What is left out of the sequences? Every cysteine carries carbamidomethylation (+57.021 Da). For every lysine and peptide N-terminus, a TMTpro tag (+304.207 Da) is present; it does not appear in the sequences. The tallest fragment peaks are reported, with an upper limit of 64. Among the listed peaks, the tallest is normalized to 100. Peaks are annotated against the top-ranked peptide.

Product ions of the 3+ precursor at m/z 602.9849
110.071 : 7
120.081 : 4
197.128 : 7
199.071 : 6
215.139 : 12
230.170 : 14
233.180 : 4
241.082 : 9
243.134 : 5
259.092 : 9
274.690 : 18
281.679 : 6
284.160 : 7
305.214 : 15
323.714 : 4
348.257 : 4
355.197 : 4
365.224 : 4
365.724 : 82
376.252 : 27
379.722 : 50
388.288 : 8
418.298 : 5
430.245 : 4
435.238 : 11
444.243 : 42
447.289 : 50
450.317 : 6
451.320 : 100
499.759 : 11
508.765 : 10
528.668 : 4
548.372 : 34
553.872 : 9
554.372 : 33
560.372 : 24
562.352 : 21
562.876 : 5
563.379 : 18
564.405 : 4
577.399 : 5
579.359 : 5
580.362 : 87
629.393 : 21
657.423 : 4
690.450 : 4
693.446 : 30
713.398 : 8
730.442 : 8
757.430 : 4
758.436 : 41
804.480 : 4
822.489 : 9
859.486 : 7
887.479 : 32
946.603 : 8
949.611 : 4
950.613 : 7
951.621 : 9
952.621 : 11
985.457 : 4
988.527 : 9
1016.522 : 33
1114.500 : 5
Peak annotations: 451.32 y1 +K | 580.36 y2 +E | 693.45 y3 +L | 822.49 y4 +E | 376.25 b1 +A | 447.29 b2 +A | 560.37 b3 +L | 985.46 b6 +S[+79.9663]EE | 1114.50 b7 +E | 562.35 y2-H2O | 281.68 y2-H2O^2 | 804.48 y4-H2O | 629.39 b4-H3PO4 | 758.44 b5-H3PO4 | 887.48 b6-H3PO4 | 1016.52 b7-H3PO4 | 348.26 a1 | 215.14 internal-EL-CO | 241.08 internal-EE-H2O | 243.13 internal-EL | 259.09 internal-EE | 305.21 intact tag
Proposed peptide: AALS[+79.9663]EEELEK
How sure: 0.99
Mods: phosphorylation on S4
Calculated monoisotopic mass: 1805.9309 Da
Bonds covered: 7 of 9
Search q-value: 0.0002
Taxon: Homo sapiens

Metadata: The sample originates from Homo sapiens. Conditions of this sample: strain: HEC-50B; material: cells; time: 12 days culture; extract: phosphopeptides (Fe-NTA enrichment); mixed conditions: wild type and MAPK14 knockout, 2D monolayer and 3D spheroid; fraction: 4. Digestion protease: trypsin. Mass spectrometer Orbitrap Exploris 480, fragmentation HCD.